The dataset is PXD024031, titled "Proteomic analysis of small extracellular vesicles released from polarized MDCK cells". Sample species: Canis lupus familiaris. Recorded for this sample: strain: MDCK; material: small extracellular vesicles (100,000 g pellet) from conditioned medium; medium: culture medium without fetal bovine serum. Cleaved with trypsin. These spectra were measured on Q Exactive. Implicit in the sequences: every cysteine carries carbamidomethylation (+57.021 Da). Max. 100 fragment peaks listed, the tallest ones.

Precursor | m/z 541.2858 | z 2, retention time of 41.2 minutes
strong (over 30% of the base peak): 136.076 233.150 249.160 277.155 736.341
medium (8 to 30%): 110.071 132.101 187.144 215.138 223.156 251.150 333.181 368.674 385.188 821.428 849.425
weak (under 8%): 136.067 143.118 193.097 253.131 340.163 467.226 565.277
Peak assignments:
* 132.101 = y1
* 233.150 = y2
* 251.150 = b2
* 565.277 = b5
* 340.163 = b6++
* 736.341 = b7
* 368.674 = b7++
* 849.425 = b8
* 215.138 = y2-H2O
* 467.226 = b9-NH3++
* 223.156 = a2
* 821.428 = a8
* 110.071 = imm(H)
Candidate: HIGEQNGLTL
Confidence: 99%
Not ruled out: none
Modified residues: none | Calculated mass: 1080.5564 Da | Precursor error: +0.6 ppm | Explained intensity: 46% | Cleavages seen: 6 of 9 | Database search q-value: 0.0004 | From protein: Urokinase-type plasminogen activator (PLAU, A0A8C0REM2) | Measured neutral mass: 1080.557 Da